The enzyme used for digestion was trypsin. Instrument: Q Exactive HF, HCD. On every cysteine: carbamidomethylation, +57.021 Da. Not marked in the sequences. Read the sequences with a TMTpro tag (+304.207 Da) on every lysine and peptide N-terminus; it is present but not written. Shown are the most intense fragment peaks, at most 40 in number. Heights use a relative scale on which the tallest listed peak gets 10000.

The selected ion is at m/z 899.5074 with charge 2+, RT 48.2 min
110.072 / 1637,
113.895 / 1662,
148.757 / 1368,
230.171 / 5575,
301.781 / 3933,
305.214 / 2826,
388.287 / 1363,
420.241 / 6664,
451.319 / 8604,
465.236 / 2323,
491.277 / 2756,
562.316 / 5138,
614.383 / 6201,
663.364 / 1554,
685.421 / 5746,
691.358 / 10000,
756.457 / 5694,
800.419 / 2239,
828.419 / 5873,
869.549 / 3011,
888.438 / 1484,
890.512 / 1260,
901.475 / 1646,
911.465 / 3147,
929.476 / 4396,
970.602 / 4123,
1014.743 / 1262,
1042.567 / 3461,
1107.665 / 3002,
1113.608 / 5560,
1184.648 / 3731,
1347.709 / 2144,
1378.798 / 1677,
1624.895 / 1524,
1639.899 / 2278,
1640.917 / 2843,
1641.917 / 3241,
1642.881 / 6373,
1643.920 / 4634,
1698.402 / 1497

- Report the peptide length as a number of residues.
  Its length is 11 residues.

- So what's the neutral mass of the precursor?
  1797.000 Da, obtained as 2 × (m/z − 1.00728).

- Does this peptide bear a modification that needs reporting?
  Nope.

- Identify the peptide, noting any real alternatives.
  DAAEHTLAAYK (confidence 99%)

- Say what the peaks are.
  110.07 -> immonium H | 305.21 -> tag ion | 420.24 -> b1 | 451.32 -> y1 | 465.24 -> b6^2 | 491.28 -> b2 | 562.32 -> b3 | 614.38 -> y2 | 663.36 -> a4 | 685.42 -> y3 | 691.36 -> b4 | 756.46 -> y4 | 800.42 -> a5 | 828.42 -> b5 | 869.55 -> y5 | 901.48 -> a6 | 911.47 -> b6-18 | 929.48 -> b6 | 970.60 -> y6

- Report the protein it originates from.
  14-3-3-like protein GF14 omega (GRF2, Q01525), residues 146 to 156; number of other genes with the same peptide: 1.

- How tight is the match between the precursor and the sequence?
  m/z calculated: 899.5032. Resulting error: +4.7 ppm.